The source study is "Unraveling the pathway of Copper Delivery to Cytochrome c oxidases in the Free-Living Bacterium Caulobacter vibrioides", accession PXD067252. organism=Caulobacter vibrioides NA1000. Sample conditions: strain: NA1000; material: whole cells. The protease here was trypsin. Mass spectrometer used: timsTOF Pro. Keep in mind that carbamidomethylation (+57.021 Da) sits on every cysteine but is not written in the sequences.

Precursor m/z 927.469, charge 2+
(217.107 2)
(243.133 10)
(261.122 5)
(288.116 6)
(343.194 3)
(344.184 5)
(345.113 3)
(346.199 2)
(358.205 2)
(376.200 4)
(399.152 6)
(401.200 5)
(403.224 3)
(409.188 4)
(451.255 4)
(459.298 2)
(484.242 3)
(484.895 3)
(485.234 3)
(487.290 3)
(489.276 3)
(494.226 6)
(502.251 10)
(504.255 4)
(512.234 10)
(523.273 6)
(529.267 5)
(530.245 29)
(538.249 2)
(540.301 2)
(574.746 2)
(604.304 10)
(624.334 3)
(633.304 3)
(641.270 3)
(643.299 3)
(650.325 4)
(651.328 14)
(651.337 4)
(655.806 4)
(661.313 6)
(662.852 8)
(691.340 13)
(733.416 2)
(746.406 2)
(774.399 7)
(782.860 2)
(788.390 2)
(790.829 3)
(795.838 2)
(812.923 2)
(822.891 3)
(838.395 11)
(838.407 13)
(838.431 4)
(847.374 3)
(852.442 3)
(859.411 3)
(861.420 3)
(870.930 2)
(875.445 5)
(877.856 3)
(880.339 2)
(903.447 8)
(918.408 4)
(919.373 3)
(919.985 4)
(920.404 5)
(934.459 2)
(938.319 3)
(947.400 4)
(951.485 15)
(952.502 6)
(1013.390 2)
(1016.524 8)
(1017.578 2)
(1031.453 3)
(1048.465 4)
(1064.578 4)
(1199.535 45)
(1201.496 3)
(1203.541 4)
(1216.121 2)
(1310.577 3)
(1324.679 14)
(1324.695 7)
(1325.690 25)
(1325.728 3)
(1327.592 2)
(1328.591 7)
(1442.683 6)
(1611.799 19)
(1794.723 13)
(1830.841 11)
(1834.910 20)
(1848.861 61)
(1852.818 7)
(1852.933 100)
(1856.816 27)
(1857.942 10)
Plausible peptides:
- LQ[Deamidated]TGEPYLIFSDTVNR (prob. 99%)
Mods: deamidation on Q2 | Calculated monoisotopic mass: 1852.9207 Da | Intensity explained: 24% | Bond coverage: 11 of 15 | Species: Caulobacter vibrioides
Explained peaks: y4 at 489.276, y5 at 604.304, y6 at 691.340, y7 at 838.407, y8 at 951.485, y9 at 1064.578, y11 at 1324.695, y11(2+) at 662.852, y14 at 1611.799, y15(2+) at 870.930, b2 at 243.133, b3 at 344.184, b4 at 401.200, b5 at 530.245, b8 at 903.447, b9 at 1016.524, y8-NH3 at 934.459, b5-H2O at 512.234, a5 at 502.251, internal PYLI at 487.290